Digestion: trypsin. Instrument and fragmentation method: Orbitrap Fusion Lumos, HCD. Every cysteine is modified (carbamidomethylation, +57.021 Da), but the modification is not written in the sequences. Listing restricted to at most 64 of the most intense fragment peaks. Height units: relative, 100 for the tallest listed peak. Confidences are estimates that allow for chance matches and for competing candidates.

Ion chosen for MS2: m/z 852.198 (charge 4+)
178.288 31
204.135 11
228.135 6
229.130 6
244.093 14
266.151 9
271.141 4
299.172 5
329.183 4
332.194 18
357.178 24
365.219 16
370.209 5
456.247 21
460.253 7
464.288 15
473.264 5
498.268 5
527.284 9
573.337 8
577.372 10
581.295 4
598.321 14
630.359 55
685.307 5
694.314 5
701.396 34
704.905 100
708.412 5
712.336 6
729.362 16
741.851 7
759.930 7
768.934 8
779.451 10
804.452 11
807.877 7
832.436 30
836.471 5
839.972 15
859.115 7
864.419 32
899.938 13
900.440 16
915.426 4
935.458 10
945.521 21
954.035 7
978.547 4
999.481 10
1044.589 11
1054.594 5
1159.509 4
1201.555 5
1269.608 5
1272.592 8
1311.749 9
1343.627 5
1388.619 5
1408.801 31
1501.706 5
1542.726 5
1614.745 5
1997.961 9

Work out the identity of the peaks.
y15++	704.905
y7+	630.359
y8+	701.396
y15+	1408.801
y9+	832.436
b3+	357.178
b4+	456.247
y10+	945.521
y4+	332.194
b7+	729.362
int(PPAV)	365.219
int(PPAVV)	464.288
y18++	839.972
b2+	244.093
b6+	598.321
y11+	1044.589
y2+	204.135
y17++	804.452
int(PPAVVL)	577.372
y14+	1311.749
int(PPA)	266.151
b19+	1997.961
b5+	527.284
y6+	573.337
y16++	768.934
y5+	460.253
b7-NH3+	712.336
int(LN)	228.135
y10++	473.264
int(NLA)	299.172
b15+	1614.745
int(NLAA)	370.209
b9+	915.426
b6-NH3+	581.295
int(AAQ)	271.141
a3+	329.183

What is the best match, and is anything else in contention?
NELVAAMGEENQTLNLAAQPPAVVLMAGLQGAGK, 0.99

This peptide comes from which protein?
Signal recognition particle protein (ffh, P0AGD9), residues 80 to 113.

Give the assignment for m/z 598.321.
Identity of m/z 598.321: b6+ - the first 6 residues (NELVAA), charge 1+.

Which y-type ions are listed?
y2, y4, y5, y6, y7, y8, y9, y10, y11, y14, y15, y16, y17 and y18.

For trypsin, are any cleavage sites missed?
None present.